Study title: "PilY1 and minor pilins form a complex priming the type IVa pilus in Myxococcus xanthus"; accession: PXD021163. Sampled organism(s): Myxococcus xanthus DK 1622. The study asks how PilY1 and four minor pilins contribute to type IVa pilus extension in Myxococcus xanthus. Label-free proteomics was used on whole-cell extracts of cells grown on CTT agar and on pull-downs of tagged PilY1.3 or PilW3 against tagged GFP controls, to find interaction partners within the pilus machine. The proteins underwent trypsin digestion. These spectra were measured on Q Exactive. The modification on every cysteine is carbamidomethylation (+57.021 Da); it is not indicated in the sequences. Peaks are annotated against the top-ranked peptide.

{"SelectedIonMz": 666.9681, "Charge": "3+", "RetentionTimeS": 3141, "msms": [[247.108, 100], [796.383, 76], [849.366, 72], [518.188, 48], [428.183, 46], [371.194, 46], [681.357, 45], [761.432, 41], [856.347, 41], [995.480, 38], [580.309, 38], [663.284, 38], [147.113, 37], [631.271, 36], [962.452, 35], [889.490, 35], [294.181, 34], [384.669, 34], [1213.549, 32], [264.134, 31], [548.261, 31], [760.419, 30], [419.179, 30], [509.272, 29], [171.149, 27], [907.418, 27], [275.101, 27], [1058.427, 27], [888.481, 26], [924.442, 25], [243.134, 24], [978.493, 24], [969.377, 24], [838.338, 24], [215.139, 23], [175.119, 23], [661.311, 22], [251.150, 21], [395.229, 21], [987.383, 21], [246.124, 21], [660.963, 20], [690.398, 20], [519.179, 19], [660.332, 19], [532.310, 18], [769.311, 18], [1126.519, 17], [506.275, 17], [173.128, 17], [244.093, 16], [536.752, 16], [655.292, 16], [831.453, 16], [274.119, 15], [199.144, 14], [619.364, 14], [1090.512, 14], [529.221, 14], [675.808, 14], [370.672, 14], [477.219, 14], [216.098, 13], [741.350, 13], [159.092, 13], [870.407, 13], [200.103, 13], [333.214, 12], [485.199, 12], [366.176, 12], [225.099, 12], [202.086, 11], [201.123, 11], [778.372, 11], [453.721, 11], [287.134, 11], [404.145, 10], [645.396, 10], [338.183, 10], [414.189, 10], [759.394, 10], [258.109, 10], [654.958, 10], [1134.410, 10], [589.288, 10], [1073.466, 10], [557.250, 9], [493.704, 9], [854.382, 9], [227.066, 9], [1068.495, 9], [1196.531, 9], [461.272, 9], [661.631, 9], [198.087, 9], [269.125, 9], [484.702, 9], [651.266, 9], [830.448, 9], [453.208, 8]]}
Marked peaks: y7 796.38; b4-H2O 518.19; b7-H2O^2 428.18; y6 681.36; b7-NH3 856.35; y9 995.48; y5 580.31; y1 147.11; b5-H2O 631.27; y2 294.18; b6-H2O^2 384.67; y11 1213.55; a2 264.13; y4 509.27; y8-NH3 907.42; b2-NH3 275.10; b9-NH3 1058.43; y8 924.44; int LH 251.15; y3 395.23; b8-NH3 987.38; p-H2O^3 660.96; b6-NH3 769.31; y10 1126.52; int QD 244.09; b2-H2O 274.12; b9-H2O^2 529.22; y12^2 675.81; int NT 216.10; int AQ 200.10; int DLH 366.18; int HS 225.10; y7-H2O 778.37; y8-H2O^2 453.72; int TAN 287.13; b3-NH3 404.15; int LHS 338.18; b8-H2O^2 493.70; y15^2 854.38; y11-NH3 1196.53; int NT-H2O 198.09; int TAN-H2O 269.13; int DLHS 453.21
Candidate: QYEDLHSMAQDTANTFK
Confidence: very strong
Formula: C85H127N23O31S; Theoretical neutral mass: 1997.8789 Da; Intensity explained: 46%; Backbone bonds with an ion: 13 of 16; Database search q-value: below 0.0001; Precursor neutral mass: 1997.882 Da
Probable second peptide in the scan: LEQLWDACAAR (2+, m/z 666.82): y1 175.12; b2 243.13; b3 371.19; y5 548.26; y6 663.28; y7 849.37; y8 962.45; y9 1090.51